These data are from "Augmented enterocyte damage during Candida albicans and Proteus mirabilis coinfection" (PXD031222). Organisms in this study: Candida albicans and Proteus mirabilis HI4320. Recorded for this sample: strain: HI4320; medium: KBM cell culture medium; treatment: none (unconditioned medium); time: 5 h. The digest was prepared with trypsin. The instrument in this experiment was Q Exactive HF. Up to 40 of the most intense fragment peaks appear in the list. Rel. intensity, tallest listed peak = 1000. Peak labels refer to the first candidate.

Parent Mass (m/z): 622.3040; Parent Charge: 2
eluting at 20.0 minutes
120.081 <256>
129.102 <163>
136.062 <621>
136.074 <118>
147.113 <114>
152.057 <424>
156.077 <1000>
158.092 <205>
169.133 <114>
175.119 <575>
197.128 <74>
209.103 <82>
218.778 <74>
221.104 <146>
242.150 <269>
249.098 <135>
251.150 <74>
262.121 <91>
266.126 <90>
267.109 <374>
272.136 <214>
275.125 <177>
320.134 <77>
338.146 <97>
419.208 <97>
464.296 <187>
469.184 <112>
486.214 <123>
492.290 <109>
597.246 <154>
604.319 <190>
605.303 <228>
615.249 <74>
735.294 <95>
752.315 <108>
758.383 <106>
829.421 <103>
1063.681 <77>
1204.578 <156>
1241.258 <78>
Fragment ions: 156.077 is y1, 486.214 is y4, 615.249 is y5, 752.315 is y6, 242.150 is b3, 492.290 is b5, 758.383 is b7, 829.421 is b8, 266.126 is y2-H2O, 267.109 is y2-NH3, 469.184 is y4-NH3, 597.246 is y5-H2O, 735.294 is y6-NH3, 464.296 is a5, 320.134 is int(HEA-H2O), 338.146 is int(HEA)
Suggested sequence: GALLHHEAMQH - 99%
Molecular formula: C53H82N18O15S; Calculated monoisotopic mass: 1242.5928 Da; Cleavages seen: 6 of 10; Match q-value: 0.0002; Protein: Isoleucine--tRNA ligase (ileS, B4F2T5); Position in protein: 390-400; Order taken from the database: G1-L3, L4-H5, M9-Q10